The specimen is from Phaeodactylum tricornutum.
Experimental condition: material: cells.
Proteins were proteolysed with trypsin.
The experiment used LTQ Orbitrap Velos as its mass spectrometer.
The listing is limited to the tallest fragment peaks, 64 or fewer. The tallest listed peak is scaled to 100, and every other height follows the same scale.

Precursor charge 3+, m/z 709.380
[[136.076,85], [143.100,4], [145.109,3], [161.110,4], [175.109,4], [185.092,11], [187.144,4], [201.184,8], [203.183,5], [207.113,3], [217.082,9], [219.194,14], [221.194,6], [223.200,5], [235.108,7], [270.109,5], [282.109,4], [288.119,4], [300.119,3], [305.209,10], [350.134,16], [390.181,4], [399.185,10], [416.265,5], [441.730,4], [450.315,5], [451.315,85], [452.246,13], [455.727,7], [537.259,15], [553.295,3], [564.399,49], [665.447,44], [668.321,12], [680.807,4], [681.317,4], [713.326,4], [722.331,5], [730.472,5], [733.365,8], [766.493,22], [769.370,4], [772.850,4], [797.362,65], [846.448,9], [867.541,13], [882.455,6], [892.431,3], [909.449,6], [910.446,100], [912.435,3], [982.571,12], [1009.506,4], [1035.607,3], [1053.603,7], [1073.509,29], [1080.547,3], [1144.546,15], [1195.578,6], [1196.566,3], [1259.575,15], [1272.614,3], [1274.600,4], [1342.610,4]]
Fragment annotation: 136.076 imm(Y), 207.113 internal YA-CO, 217.082 internal TD, 235.108 internal YA, 270.109 internal AN(deam)T-H2O, 288.119 internal AN(deam)T, 305.209 whole tag, 350.134 internal YAN(deam), 451.315 y1, 452.246 b1, 553.295 b2, 564.399 y2, 665.447 y3, 668.321 b3, 733.365 b4-CH4SO, 766.493 y4, 769.370 a4, 797.362 b4, 846.448 b5-CH4SO, 867.541 y5, 882.455 a5, 892.431 b5-H2O, 910.446 b5, 982.571 y6, 1009.506 b6-CH4SO, 1053.603 y7, 1073.509 b6, 1080.547 b7-CH4SO, 1144.546 b7, 1195.578 b8-CH4SO, 1259.575 b8, 1342.610 b9-H2O
Assignment: (itraq8)-M(ox)TDEIYAN(deam)TTTIK(itraq8)
How sure: almost certain, 99%
Not ruled out: -
Mods: an iTRAQ 8-plex tag on the N-terminus, oxidation on M1, deamidation on N8 and an iTRAQ 8-plex tag on K13
Molecular formula: C78[13C]14H152N20[15N]2O32S
Calculated mass: 2125.1074 Da
Matched intensity: 79%
Backbone bonds with an ion: 12 of 12
Species: Phaeodactylum tricornutum
Residues the ladder does not order: none